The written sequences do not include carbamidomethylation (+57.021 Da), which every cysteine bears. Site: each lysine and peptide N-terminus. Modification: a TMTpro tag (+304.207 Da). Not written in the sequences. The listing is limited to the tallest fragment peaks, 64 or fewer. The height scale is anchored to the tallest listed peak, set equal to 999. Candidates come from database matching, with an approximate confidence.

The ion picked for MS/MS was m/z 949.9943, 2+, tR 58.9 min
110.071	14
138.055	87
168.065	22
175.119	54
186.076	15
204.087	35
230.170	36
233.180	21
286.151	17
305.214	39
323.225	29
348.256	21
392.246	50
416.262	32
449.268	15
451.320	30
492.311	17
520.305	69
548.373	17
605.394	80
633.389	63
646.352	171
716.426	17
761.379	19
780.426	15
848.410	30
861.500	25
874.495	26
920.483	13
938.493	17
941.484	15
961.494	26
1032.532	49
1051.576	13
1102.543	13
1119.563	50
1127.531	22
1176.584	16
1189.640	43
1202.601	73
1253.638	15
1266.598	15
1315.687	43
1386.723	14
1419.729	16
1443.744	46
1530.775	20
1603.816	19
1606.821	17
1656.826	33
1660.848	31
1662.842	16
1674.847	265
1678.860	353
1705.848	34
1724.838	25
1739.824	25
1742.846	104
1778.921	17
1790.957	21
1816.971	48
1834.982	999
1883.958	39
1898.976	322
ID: SGAIM[Oxidation]SALSDTEIQR, 99%
Monoisotopic mass: 1897.9740 Da
Precursor error: +0.0 ppm
Observed mass: 1897.974 Da
Stretches of unproven order: T11-E12, I13-Q14
Peak annotations: 1898.976 (parent), 646.352 (y5), 605.394 (a4), 1202.601 (y11-CH4SO), 520.305 (b3), 633.389 (b4), 175.119 (y1), 1119.563 (y10), 392.246 (b1), 1032.532 (y9), 1443.744 (y14-CH4SO), 1189.640 (b10-CH4SO), 1315.687 (y12-CH4SO), 305.214 (intact tag), 416.262 (y3), 848.410 (y7), 874.495 (b7-CH4SO), 961.494 (y8), 761.379 (y6), 716.426 (b5-CH4SO), 286.151 (y2-NH3), 492.311 (a3), 938.493 (b7), 1419.729 (b12-CH4SO), 449.268 (b2), 1253.638 (b10), 1266.598 (y11), 941.484 (parent-NH3²⁺), 780.426 (b5), 1386.723 (y13-CH4SO), 1102.543 (y10-NH3), 920.483 (b7-H2O), 1051.576 (b8)

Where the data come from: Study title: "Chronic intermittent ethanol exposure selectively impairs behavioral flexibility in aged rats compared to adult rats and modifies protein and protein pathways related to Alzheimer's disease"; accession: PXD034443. Organism: Rattus norvegicus. Conditions of this sample: material: hippocampus; time: aged (70 weeks old at start); tmt mix: ethanol gavage and water gavage rats; fraction: 18. Digested with trypsin. Source instrument: Q Exactive HF.